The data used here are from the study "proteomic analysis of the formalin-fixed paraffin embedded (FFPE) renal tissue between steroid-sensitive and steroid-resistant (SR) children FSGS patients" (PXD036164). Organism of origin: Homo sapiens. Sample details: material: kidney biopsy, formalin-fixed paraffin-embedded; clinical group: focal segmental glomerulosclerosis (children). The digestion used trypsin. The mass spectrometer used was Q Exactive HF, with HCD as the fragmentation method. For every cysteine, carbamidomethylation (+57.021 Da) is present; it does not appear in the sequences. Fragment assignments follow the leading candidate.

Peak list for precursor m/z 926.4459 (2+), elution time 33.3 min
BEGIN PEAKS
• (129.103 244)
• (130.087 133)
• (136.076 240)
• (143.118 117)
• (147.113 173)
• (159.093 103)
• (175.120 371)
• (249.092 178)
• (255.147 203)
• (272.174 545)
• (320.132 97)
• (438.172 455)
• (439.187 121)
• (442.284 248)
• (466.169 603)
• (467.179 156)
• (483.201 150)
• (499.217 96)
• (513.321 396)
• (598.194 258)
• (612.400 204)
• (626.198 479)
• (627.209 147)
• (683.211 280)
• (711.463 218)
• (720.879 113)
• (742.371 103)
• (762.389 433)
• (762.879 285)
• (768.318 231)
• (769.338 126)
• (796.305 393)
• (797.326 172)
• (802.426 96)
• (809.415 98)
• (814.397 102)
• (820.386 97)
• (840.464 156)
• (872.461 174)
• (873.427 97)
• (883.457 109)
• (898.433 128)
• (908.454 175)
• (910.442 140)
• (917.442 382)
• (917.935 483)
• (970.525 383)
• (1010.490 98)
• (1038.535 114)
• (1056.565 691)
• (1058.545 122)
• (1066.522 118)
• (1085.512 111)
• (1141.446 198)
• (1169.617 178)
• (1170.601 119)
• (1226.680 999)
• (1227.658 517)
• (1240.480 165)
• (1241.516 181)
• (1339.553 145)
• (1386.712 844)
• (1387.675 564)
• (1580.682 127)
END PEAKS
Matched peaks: 175.120 (y1); 272.174 (y2); 442.284 (y4); 513.321 (y5); 711.463 (y7); 1056.565 (y10); 1226.680 (y12); 1386.712 (y13); 762.389 (y14++); 466.169 (b4); 626.198 (b5); 683.211 (b6); 796.305 (b7); 1240.480 (b11); 1339.553 (b12); 1580.682 (b15); 255.147 (y2-NH3); 438.172 (a4); 917.442 (precursor-H2O++); 917.935 (precursor-NH3++)
Peptide call: (fo)-GQDHCGIESEVVAGIPR
Confidence: 70%
Lower-ranked matches: none
Observed mass: 1850.877 Da